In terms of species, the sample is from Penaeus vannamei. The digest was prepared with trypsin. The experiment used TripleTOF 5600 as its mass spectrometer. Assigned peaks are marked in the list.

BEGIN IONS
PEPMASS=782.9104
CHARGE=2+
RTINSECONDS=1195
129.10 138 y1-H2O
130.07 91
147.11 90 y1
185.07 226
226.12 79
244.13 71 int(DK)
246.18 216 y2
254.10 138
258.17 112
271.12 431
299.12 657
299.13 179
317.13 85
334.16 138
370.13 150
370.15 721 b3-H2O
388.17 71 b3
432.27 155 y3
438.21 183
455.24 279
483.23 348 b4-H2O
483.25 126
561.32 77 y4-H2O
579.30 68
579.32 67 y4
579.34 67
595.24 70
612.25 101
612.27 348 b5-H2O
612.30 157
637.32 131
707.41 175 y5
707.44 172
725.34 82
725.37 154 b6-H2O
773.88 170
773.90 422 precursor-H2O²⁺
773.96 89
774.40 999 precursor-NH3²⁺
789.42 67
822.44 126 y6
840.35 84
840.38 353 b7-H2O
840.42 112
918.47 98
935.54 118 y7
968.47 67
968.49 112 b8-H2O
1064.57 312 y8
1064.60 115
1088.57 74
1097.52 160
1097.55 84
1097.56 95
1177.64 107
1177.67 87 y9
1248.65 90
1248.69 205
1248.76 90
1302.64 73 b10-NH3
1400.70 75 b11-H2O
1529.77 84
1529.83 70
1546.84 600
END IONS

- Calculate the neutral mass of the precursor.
  Evaluating 2 × (m/z − 1.00728) gives 1563.806 Da.

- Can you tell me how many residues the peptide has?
  The peptide is 12 residues long.

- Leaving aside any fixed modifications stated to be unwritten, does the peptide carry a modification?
  Nope.

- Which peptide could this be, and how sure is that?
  {"WNSIELDKFWVK": "99%"}

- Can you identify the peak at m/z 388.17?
  m/z: 388.17 | Ion: b3 | Description: the first 3 residues (WNS), charge 1+

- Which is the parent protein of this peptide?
  Hemocyanin subunit L3 (C7M84_018735, A0A423SGT1), residues 523 to 534 (shared; other genes: 4).

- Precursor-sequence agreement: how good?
  The m/z calculates to 782.9116, so the error is -1.5 ppm.